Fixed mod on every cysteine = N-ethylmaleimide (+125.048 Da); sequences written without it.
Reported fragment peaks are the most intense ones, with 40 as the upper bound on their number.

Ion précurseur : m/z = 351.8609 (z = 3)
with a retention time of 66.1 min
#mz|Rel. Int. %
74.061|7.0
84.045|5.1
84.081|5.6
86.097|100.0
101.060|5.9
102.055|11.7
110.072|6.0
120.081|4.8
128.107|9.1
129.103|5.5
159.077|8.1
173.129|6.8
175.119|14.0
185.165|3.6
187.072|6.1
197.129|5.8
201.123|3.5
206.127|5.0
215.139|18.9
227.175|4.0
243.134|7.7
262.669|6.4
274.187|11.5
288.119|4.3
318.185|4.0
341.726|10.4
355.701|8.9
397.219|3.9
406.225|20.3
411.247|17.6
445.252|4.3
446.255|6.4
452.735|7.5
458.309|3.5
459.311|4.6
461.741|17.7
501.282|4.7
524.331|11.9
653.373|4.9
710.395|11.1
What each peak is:
mz,ion
74.061,imm(T)
84.045,imm(E-H2O)
86.097,imm(L/I)
102.055,imm(E)
110.072,imm(H)
159.077,int TG
175.119,y1
187.072,int GE
206.127,y3²⁺
215.139,a2
243.134,b2
262.669,y4²⁺
274.187,y2
288.119,int ETG
318.185,y5-H2O²⁺
355.701,y6²⁺
397.219,y7-H2O²⁺
406.225,y7²⁺
411.247,y3
461.741,y8-H2O²⁺
524.331,y4
653.373,y5
710.395,y6
Likeliest peptide: LETGELHVR
Confidence: 99%
Precursor error: -0.6 ppm; Bond coverage: 7 of 8; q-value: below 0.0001; Protein match: tRNA (32-2'-O)-methyltransferase regulator THADA (THADA, Q9VWB9); Precursor neutral mass: 1052.561 Da

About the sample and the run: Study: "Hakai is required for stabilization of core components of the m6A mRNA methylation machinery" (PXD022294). The sample was sourced from Drosophila melanogaster. Experimental condition: strain: S2R+; material: cells; genotype: control knockdown (lacZ dsRNA). The enzyme used for digestion was trypsin. Fragmentation by HCD; spectra measured on Q Exactive Plus.